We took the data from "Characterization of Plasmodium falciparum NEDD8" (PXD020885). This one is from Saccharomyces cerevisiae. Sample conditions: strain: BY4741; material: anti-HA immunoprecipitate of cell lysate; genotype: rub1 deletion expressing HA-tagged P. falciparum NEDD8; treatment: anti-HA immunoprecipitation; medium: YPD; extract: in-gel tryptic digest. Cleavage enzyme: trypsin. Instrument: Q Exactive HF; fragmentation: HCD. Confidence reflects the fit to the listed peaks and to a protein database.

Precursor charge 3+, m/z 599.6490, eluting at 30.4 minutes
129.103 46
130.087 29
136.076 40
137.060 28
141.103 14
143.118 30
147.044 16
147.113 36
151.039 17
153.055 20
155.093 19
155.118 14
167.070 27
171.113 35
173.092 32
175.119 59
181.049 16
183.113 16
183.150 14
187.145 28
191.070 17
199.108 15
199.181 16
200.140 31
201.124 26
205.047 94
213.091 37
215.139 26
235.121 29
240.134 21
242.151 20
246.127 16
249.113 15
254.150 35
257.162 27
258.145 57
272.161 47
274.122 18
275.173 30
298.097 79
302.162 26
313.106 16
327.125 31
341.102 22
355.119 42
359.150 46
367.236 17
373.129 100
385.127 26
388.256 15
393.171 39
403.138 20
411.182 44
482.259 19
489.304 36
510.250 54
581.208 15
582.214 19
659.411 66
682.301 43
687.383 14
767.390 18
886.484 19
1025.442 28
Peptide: HC[+57.0215]LVN[+0.9840]GLDDIGITLQK (prob. 95%)
PTMs: carbamidomethylation on C2 and deamidation on N5 | Precursor error: +6.3 ppm | Intensity explained: 37% | Backbone bonds with an ion: 10 of 15 | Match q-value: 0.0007 | From protein: 3-isopropylmalate dehydratase (LEU1, P07264) | Taxon: Saccharomyces cerevisiae | Neutral mass: 1795.925 Da | Order taken from the database: H1-C2, N5-G6, L7-D9, G11-I12
Interpreted peaks: 129.103 y1-H2O, 130.087 y1-NH3, 147.113 y1, 254.150 internal-GIT-H2O, 257.162 y2-H2O, 258.145 y2-NH3, 272.161 internal-GIT, 275.173 y2, 298.097 b2, 388.256 y3, 393.171 b3-H2O, 411.182 b3, 482.259 a4, 489.304 y4, 510.250 b4, 659.411 y6, 682.301 b6, 1025.442 b9